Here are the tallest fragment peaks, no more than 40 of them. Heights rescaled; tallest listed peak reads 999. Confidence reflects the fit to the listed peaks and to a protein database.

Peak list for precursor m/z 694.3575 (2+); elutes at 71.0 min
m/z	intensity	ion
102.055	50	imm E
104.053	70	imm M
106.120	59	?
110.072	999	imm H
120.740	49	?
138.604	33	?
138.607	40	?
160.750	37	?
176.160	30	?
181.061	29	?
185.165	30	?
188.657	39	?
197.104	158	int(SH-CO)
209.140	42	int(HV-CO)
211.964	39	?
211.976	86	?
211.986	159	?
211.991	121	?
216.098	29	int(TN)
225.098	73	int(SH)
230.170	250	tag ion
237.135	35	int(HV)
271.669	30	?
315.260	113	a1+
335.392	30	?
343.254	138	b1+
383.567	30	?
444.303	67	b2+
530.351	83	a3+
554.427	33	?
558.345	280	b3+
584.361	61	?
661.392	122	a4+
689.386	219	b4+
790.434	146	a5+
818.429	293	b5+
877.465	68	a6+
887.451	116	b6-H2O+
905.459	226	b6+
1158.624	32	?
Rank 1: (tmt)-ITNMESHVID
P(correct): 99%
Other candidates: none close
Formula: C56[13C]4H99N14[15N]O20S
Calculated monoisotopic mass: 1386.7016 Da
Matched intensity: 79%
Bonds covered: 6 of 9
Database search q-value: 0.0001
Measured neutral mass: 1386.700 Da
Residues whose order the peaks leave open: H7-D10

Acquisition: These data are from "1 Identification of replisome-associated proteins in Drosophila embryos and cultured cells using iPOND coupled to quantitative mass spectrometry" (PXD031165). In terms of species, the sample is from Drosophila melanogaster. Experimental condition: material: whole embryos; time: 3-5 h after egg laying (post-MZT); extract: iPOND streptavidin pull-down of EdU-labelled nascent chromatin; multiplexed conditions: EdU pulse and thymidine chase replicates. Proteolytic enzyme: trypsin. Fragmentation was carried out by HCD.